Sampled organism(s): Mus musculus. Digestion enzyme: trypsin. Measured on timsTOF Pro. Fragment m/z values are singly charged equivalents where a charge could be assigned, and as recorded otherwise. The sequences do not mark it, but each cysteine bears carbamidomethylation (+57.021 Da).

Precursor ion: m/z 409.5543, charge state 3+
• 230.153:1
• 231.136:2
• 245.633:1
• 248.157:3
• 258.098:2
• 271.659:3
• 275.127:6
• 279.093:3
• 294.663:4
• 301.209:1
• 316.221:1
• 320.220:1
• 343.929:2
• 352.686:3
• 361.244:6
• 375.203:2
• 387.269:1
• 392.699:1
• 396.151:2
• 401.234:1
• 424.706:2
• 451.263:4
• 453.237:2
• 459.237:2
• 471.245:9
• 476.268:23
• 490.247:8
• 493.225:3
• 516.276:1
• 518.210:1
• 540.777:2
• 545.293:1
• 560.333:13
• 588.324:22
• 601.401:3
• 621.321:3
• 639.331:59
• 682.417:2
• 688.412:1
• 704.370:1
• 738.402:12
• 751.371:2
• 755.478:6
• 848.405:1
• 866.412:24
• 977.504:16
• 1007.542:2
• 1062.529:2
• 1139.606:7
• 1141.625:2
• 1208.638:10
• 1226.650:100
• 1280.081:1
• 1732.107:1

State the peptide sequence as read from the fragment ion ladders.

The 3+ precursor ion, m/z 409.5543, has neutral mass 1225.641 Da.

y series read C-terminus first; origin at water plus a proton (19.018):
y2 248.157: +229.139 = a mass that would fit K + T
y3 361.244: +113.087 = L/I
y4 476.268: +115.024 = D
y5 639.331: +163.063 = Y
y6 738.402: +99.071 = V
Remaining mass between the last y ion and MH+: 488.25 = a gap of unknown composition

Reading the b ions from the N-terminus, with a proton (1.007) as the start:
b2 275.127: +274.120 = a gap consistent with H + H
b? 588.324: +313.197 = a gap of unknown composition
b? 866.412: +278.088 = a mass that would fit D + Y, or M + M(+15.99)
MH+ less water exceeds the last b ion by 342.23, corresponding to a gap of unknown composition

Across the two ladders, b 275.127 to the complement of y 738.402: 214.13 = a mass that would fit L/I + T

Together the steps give (274.120 Da)(214.13 Da)VYDL(229.139 Da), with each open stretch written as its mass. L = Leu or Ile.

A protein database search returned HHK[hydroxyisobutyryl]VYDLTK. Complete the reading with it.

Gap 274.120 -> HH (274.118)
Gap 214.13 -> K[hydroxyisobutyryl] (214.132)
Gap 229.139 -> TK (229.143)
Total: 1225.646 Da calculated, 1225.641 Da from the precursor.

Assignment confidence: 0.90
Ions assigned: precursor+ = 1226.650 | y5+ = 639.331 | b6+ = 866.412 | y4+ = 476.268 | b4+ = 588.324 | y6+ = 738.402 | b3-H2O+ = 471.245 | b7++ = 490.247 | y3+ = 361.244 | b2+ = 275.127 | b4++ = 294.663 | int(HK[hydroxyisobutyryl]V) = 451.263 | y2+ = 248.157 | y5-H2O+ = 621.321 | int(YDLT) = 493.225 | b6-H2O++ = 424.706 | b8++ = 540.777 | b8-H2O+ = 1062.529 | y2-NH3+ = 231.136 | y4-NH3+ = 459.237 | y8++ = 545.293 | y2-H2O+ = 230.153 | b6-H2O+ = 848.405